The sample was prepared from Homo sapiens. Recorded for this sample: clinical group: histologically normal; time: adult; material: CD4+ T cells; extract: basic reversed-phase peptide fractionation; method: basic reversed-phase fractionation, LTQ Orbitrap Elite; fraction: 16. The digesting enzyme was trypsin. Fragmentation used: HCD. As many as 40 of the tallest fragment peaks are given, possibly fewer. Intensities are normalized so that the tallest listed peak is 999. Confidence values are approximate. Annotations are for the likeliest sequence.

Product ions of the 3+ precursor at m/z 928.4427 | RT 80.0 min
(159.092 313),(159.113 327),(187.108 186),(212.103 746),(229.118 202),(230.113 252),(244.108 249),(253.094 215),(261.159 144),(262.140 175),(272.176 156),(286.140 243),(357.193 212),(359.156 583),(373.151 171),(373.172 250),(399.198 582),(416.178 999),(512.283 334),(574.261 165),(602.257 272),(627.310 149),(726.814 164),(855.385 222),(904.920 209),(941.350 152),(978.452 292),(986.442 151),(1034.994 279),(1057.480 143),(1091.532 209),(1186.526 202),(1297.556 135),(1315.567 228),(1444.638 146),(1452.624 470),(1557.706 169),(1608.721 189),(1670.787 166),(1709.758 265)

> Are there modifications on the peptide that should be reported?
Yes. Modification list: carbamylation on the N-terminus.

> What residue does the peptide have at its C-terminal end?
Lysine, symbol K.

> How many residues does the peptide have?
Residue count: 24.

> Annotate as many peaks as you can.
159.092 -> imm W, 212.103 -> b2-H2O, 229.118 -> internal VE, 230.113 -> b2, 244.108 -> internal GW, 253.094 -> internal HD, 261.159 -> internal LF, 262.140 -> y2, 286.140 -> internal VEG, 357.193 -> internal GWI, 359.156 -> b3, 373.151 -> internal EGW, 399.198 -> y3, 416.178 -> b4, 512.283 -> y4, 574.261 -> a5, 602.257 -> b5, 627.310 -> y5, 726.814 -> y12++, 855.385 -> y15++, 904.920 -> y16++, 978.452 -> y17++, 986.442 -> y8, 1034.994 -> y18++, 1057.480 -> y9, 1091.532 -> y19++, 1186.526 -> y10, 1297.556 -> y11-H2O, 1315.567 -> y11, 1452.624 -> y12, 1608.721 -> y14, 1709.758 -> y15

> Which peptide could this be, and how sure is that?
(carb)-SVEGWILFVTGVHEEATEEDIHDK, 99%

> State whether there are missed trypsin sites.
No, none.

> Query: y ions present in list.
y2, y3, y4, y5, y8, y9, y10, y11, y12, y14, y15, y16, y17, y18 and y19.

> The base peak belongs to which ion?
That's b4 at m/z 416.178, in other words the first 4 residues (SVEG), charge 1+.